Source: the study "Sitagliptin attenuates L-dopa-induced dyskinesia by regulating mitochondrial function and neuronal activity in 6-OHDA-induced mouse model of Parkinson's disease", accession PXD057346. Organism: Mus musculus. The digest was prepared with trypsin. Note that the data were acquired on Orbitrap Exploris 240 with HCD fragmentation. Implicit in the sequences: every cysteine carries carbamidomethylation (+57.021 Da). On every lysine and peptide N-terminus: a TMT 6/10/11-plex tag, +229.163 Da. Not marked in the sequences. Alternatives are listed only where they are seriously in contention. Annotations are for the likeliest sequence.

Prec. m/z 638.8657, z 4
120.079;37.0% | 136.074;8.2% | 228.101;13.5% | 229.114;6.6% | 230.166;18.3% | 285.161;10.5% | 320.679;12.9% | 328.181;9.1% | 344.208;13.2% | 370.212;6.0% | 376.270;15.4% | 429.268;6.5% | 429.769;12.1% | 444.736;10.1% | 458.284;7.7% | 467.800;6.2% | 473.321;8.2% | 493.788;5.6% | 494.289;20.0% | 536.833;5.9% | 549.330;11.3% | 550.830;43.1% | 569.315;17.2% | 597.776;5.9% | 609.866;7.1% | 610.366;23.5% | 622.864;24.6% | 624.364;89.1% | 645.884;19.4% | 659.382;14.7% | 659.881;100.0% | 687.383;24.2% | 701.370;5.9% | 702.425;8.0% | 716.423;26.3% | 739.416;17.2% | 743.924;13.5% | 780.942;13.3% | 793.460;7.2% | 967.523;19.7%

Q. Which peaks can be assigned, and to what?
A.
376.270 y1
467.800 y4^2
549.330 y5^2
622.864 y6^2
687.383 y7^2
743.924 y8^2
793.460 y9^2
344.208 b1
569.315 b3
739.416 b5
967.523 b7
328.181 internal VLD
120.079 immonium F
136.074 immonium Y
230.166 cleaved tag

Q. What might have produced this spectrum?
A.
* NPQAVLDVLEFYNSKK, probability 0.99

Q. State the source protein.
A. Serine/threonine-protein kinase PAK 1 (Pak1, O88643), residues 120 to 135.